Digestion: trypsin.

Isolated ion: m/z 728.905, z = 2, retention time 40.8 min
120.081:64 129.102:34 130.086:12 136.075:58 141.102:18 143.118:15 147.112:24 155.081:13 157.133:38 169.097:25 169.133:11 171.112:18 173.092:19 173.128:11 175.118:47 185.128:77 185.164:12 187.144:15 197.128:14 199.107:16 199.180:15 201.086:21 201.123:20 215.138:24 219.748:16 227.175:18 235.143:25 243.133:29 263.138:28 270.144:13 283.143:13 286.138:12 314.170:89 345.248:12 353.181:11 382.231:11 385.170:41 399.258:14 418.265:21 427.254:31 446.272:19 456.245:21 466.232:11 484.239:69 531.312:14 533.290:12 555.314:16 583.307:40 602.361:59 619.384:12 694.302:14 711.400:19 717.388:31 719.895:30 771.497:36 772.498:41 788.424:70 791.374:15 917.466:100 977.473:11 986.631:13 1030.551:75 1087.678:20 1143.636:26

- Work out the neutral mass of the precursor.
  1455.795 Da, which is the difference m/z − 1.00728 multiplied by 2.

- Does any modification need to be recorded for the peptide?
  Nope.

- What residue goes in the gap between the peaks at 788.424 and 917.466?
  The separation is 129.042, consistent with glutamate (E) at residue mass 129.043.

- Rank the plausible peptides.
  LAELLEADGVSIAR [very high]

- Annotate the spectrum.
  175.118	y1
446.272	y4
602.361	y6
717.388	y7
788.424	y8
917.466	y9
1030.551	y10
1143.636	y11
185.128	b2
314.170	b3
427.254	b4
157.133	a2
399.258	a4
719.895	precursor-H2O++